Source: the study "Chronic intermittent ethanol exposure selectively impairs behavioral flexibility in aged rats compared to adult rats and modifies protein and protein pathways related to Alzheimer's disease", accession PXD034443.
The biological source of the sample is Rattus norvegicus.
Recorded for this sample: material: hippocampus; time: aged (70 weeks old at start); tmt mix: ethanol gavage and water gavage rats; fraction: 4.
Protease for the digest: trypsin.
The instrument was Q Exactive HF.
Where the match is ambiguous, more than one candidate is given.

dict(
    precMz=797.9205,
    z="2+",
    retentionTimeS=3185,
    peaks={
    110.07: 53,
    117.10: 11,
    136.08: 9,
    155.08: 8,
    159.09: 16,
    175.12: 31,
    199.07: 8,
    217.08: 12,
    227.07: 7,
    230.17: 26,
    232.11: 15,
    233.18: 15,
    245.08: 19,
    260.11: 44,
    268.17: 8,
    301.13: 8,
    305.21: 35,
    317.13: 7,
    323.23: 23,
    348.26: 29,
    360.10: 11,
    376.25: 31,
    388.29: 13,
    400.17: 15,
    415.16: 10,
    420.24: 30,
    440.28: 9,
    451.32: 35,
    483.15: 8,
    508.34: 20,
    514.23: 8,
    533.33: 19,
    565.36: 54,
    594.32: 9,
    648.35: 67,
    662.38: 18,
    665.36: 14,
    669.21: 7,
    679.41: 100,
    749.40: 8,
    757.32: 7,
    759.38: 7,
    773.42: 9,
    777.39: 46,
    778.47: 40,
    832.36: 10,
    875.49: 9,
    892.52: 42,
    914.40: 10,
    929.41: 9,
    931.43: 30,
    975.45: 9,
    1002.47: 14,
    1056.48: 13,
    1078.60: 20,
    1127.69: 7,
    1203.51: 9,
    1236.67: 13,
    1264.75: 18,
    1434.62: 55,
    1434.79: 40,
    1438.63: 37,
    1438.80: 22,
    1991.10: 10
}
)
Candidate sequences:
#1 VC(cam)VGTWNVNGGK(tmtpro), firm
Formula: C63[13C]7H112N18[15N]2O20S
Calculated mass: 1593.8258 Da
Precursor error: +0.4 ppm
Matched intensity: 32%
Bonds covered: 8 of 11
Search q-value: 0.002
Protein's organism: Rattus norvegicus
Precursor neutral mass: 1593.826 Da
Peak labels:
| m/z | ion |
|---|---|
| 451.32 | y1 |
| 508.34 | y2 |
| 565.36 | y3 |
| 679.41 | y4 |
| 892.52 | y6 |
| 1078.60 | y7 |
| 1236.67 | y9 |
| 260.11 | b2 |
| 662.38 | y4-NH3 |
| 875.49 | y6-NH3 |
| 232.11 | a2 |
| 317.13 | int(C(cam)VG) |
| 159.09 | W immonium |
| 305.21 | tag ion |